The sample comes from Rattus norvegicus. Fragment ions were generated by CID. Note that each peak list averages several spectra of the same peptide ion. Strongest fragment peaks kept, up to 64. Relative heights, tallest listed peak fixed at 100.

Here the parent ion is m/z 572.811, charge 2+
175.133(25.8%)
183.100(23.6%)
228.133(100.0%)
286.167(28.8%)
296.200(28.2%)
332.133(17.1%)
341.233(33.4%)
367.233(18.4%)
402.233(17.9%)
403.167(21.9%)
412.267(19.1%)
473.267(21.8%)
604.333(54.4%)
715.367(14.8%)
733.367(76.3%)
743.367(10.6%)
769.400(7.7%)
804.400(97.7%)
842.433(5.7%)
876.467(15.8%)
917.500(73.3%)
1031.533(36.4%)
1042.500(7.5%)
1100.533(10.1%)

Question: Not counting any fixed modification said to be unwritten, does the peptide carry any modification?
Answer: Modifications to report: none.

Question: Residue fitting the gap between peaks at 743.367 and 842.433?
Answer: That is a gap of 99.066, so it matches valine (V) (residue mass 99.068).

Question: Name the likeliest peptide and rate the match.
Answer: INIAEMAVQR
Probability correct: 0.99

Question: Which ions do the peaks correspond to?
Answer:
- b2, 228.133
- y3, 402.233
- int. AEMA, 403.167
- b4, 412.267
- y4, 473.267
- y5, 604.333
- y6-H2O, 715.367
- y6, 733.367
- b7, 743.367
- y7, 804.400
- b8, 842.433
- y8, 917.500
- y9, 1031.533